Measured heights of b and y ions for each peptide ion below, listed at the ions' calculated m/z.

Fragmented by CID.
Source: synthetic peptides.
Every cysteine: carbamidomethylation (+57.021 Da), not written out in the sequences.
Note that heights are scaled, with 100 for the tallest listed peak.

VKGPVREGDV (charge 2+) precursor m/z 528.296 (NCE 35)
228.17;13 [b2] 285.19;2 [b3] 382.24;1 [b4] 414.71;3 [y8^2]
419.18;2 [y4] 469.76;39 [b9^2] 478.76;49 [y9^2] 481.31;2 [b5]
575.28;3 [y5] 637.41;2 [b6] 771.40;8 [y7] 828.42;100 [y8]
938.51;1 [b9]

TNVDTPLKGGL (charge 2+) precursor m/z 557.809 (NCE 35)
189.12;2 [y2] 216.10;59 [b2] 244.17;2 [y5^2] 246.14;9 [y3]
315.17;31 [b3] 343.22;5 [y7^2] 374.24;18 [y4] 400.73;6 [y8^2]
430.19;30 [b4] 435.24;4 [b8^2] 450.26;4 [y9^2] 463.75;2 [b9^2]
487.32;9 [y5] 492.26;11 [b10^2] 507.28;6 [y10^2] 531.24;58 [b5]
584.38;94 [y6] 628.29;1 [b6] 685.42;51 [y7] 741.38;7 [b7]
800.45;100 [y8] 869.47;17 [b8] 899.52;57 [y9] 926.49;7 [b9]
983.52;15 [b10]

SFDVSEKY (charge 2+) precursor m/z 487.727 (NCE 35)
182.08;24 [y1] 235.11;46 [b2] 310.18;6 [y2] 350.13;29 [b3]
370.68;1 [y6^2] 397.19;24 [b7^2] 439.22;8 [y3] 444.21;8 [y7^2]
449.20;23 [b4] 526.25;49 [y4] 536.24;5 [b5] 625.32;22 [y5]
665.28;10 [b6] 740.35;100 [y6] 793.37;35 [b7]

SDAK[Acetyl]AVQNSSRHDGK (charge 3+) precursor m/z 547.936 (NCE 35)
203.07;8 [b2] 204.13;6 [y2] 274.10;6 [b3] 319.16;1 [y3]
350.18;1 [y6^2] 393.70;1 [y7^2] 444.21;13 [b4] 450.72;4 [y8^2]
515.25;25 [b5] 515.74;5 [b10^2] 564.28;30 [y10^2] 599.80;100 [y11^2]
614.31;3 [b6] 662.32;2 [b12^2] 684.85;39 [y12^2] 720.37;59 [y13^2]
742.37;1 [b7] 748.35;3 [b14^2] 777.88;3 [y14^2]

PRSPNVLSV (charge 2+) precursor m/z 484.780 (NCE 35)
205.12;47 [y2] 254.16;6 [b2] 276.65;2 [b5^2] 318.20;16 [y3]
326.18;23 [b6^2] 341.19;1 [b3] 382.72;41 [b7^2] 417.27;27 [y4]
426.24;97 [b8^2] 438.25;3 [b4] 552.29;6 [b5] 628.37;2 [y6]
651.36;49 [b6] 715.40;3 [y7] 764.44;100 [b7] 851.47;5 [b8]